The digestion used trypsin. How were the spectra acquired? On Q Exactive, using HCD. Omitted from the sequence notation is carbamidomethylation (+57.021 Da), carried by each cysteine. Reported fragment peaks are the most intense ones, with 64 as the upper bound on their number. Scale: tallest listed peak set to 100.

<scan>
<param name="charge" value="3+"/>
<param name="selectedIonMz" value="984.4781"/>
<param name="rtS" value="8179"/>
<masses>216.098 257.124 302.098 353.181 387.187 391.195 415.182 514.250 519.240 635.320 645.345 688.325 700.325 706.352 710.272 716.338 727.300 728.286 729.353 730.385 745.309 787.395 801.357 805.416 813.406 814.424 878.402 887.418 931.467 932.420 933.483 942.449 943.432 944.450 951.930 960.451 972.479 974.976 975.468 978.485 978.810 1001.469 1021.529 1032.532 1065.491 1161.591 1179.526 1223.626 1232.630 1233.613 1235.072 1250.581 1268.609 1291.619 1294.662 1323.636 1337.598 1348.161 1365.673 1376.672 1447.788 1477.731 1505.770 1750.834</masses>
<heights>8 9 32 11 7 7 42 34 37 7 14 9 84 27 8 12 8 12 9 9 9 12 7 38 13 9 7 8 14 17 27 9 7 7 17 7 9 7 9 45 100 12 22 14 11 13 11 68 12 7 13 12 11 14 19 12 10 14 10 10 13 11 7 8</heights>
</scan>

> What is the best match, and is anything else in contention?
QQLINTHQTHGTDTGSAEVQVAMLSER
Confidence: 0.99

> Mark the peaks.
978.810 -> precursor-NH3+++ | 978.485 -> precursor-H2O+++ | 805.416 -> y7+ | 706.352 -> y6+ | 933.483 -> y8+ | 951.930 -> b18-NH3++ | 1032.532 -> y9+ | 1291.619 -> y24++ | 1348.161 -> y25++ | 1235.072 -> y23++ | 1161.591 -> y10+ | 1001.469 -> b19-NH3++ | 1232.630 -> y11+ | 1477.731 -> y14+ | 353.181 -> b3-NH3+ | 1065.491 -> b20-NH3++ | 1376.672 -> y13+ | 257.124 -> b2+ | 729.353 -> b13-NH3++ | 887.418 -> b17-NH3++ | 216.098 -> int. NT | 1750.834 -> y17+ | 635.320 -> y5+ | 960.451 -> b18++ | 391.195 -> y3+ | 387.187 -> int. SAEV | 944.450 -> y18++

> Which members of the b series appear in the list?
b2 and b18.

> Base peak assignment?
That's precursor-NH3+++ at m/z 978.810, in other words the whole peptide after loss of ammonia.

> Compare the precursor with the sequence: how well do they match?
The mass error is -2.6 ppm, as the calculated m/z is 984.4807.